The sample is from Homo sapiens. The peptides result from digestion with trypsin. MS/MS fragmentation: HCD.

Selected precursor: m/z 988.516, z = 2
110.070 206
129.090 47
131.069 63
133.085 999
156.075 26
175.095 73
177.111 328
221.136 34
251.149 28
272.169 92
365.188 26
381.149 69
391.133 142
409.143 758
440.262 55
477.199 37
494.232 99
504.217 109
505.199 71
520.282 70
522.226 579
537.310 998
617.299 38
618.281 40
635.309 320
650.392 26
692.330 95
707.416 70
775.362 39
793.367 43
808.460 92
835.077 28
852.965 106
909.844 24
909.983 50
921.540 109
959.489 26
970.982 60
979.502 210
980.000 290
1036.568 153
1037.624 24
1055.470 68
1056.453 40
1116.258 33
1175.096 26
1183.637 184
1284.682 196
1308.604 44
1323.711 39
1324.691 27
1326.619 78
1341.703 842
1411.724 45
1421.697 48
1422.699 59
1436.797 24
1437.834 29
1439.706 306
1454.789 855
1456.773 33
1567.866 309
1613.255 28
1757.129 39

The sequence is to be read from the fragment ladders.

The precursor at m/z 988.516 with charge 2+ has a neutral mass of 1975.017 Da.

Start at 19.018 (water plus a proton) and follow the y series from the C-terminus:
y2 272.169: +253.151 = a mass that would fit P + R
y4 440.262: +168.093 = a mass that would fit A + P
y5 537.310: +97.048 = P
y6 650.392: +113.082 = L/I
y7 707.416: +57.024 = G
y8 808.460: +101.044 = T
y9 921.540: +113.080 = L/I
y10 1036.568: +115.028 = D
y11 1183.637: +147.069 = F
y12 1284.682: +101.045 = T
y13 1341.703: +57.021 = G
y14 1454.789: +113.086 = L/I
y15 1567.866: +113.077 = L/I
Beyond the last y ion, up to the whole peptide (MH+): 408.16 = a gap that this step does not resolve

b series read N-terminus first; origin at a proton (1.007):
b 409.143: +408.136 = a gap that this step does not resolve
b 522.226: +113.083 = L/I
b 635.309: +113.083 = L/I
b 692.330: +57.021 = G
b 1055.470: +363.140 = a gap that this step does not resolve
b 1326.619: +271.149 = a gap that this step does not resolve
b 1439.706: +113.087 = L/I

That gives {408.136}LLGTFDLTGLP{168.093}{253.151}; these steps do not settle the rest. L stands for leucine or isoleucine, which have the same mass.

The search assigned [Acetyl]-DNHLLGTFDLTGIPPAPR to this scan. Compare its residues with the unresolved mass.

[Acetyl]-DNH accounts for the 408.136 gap (calc. 408.139).
PA accounts for the 168.093 gap (calc. 168.090).
PR accounts for the 253.151 gap (calc. 253.154).
The whole peptide comes to 1975.016 Da, against 1975.017 measured.

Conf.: firm
Assignments: y2 (272.169); y4 (440.262); y5 (537.310); y6 (650.392); y7 (707.416); y8 (808.460); y9 (921.540); y10 (1036.568); y11 (1183.637); y12 (1284.682); y13 (1341.703); y14 (1454.789); y15 (1567.866); y16^2+ (852.965); y17^2+ (909.983); b3 (409.143); b4 (522.226); b5 (635.309); b6 (692.330); b9 (1055.470); b12 (1326.619); b13 (1439.706); y5-NH3 (520.282); b3-H2O (391.133); b4-H2O (504.217); b4-NH3 (505.199); b5-H2O (617.299); b5-NH3 (618.281); b7-H2O (775.362); b12-H2O (1308.604); b13-H2O (1421.697); a3 (381.149); a4 (494.232); precursor-H2O^2+ (979.502); precursor-NH3^2+ (980.000); internal-HL (251.149); internal-NHL (365.188); H immonium (110.070); b13-H2O 13C (1422.699)